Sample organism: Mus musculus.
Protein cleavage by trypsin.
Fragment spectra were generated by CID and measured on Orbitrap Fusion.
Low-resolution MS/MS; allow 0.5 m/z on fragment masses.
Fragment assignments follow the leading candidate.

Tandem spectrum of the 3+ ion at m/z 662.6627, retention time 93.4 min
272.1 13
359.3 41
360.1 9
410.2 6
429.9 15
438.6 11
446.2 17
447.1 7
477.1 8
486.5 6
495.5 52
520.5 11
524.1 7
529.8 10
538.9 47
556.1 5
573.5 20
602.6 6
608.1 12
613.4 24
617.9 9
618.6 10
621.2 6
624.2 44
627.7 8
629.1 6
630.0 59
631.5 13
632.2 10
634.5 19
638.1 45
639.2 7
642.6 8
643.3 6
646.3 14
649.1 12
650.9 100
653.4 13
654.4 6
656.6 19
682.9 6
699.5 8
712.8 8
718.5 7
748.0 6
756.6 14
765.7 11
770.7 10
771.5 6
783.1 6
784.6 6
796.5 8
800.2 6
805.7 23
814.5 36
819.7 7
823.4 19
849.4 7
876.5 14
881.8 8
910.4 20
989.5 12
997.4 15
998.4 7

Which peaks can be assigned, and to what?
y2	272.1
y3	359.3
y3 iso1	360.1
y4	446.2
b9(2+)	495.5
b10-H2O(2+)	529.8
b10(2+)	538.9
b11-H2O(2+)	573.5
b5-H2O	613.4
prec-H3PO4(3+)	630.0
b5	631.5
b6	718.5
b15-H3PO4(2+)	765.7
b15(2+)	814.5
y7	823.4
b8	876.5
y8	910.4
b9	989.5
y9	997.4
y9 iso1	998.4

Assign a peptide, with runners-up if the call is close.
[TMT6plex]-SVSGASTGLSSS[Phospho]PLSSPR (0.90); or [TMT6plex]-SVSGASTGLSS[Phospho]SPLSSPR (0.05)
The site of the modification is ambiguous.

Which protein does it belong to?
Serine/threonine-protein kinase BRSK1 (Brsk1, Q5RJI5), residues 432 to 449.

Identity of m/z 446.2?
m/z: 446.2 | Ion: y4 | Description: the last 4 residues (SSPR), charge 1+

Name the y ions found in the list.
y2, y3, y4, y7, y8 and y9.

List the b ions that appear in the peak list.
b5, b6, b8, b9, b10 and b15.